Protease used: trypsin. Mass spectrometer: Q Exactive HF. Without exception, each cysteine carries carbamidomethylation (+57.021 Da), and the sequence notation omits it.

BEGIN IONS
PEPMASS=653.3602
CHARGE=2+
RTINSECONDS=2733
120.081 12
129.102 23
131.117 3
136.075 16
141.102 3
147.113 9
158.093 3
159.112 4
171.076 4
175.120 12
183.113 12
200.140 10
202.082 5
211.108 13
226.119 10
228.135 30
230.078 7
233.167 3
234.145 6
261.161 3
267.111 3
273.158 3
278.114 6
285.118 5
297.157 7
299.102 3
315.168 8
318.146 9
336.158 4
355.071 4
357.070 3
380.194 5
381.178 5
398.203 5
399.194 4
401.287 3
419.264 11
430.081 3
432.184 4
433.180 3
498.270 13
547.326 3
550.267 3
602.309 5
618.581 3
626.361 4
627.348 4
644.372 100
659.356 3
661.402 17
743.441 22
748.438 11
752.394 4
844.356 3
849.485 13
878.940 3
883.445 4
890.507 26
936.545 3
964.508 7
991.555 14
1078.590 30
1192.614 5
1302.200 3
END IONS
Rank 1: LNSTFVPQSGKK (high, 99%)
Mods: none
Chemical formula: C58H96N16O18
Calculated mass: 1304.7089 Da
Precursor mass error: -2.3 ppm
Explained intensity: 65%
Measured neutral mass: 1304.706 Da
Order not shown by the fragments: S9-K11
Matched peaks:
  120.08 F immonium
  129.10 y1-H2O
  147.11 y1
  200.14 a2
  202.08 int. NS
  211.11 b2-NH3
  226.12 int. PQ
  228.14 b2
  273.16 int. SGK
  297.16 b3-H2O
  315.17 b3
  318.15 int. STF-H2O
  336.16 int. STF
  398.20 b4-H2O
  399.19 b4-NH3
  419.26 y4
  498.27 int. PQSGK
  547.33 y5
  626.36 y6-H2O
  627.35 y6-NH3
  644.37 y6
  743.44 y7
  890.51 y8
  991.56 y9
  1078.59 y10
  1192.61 y11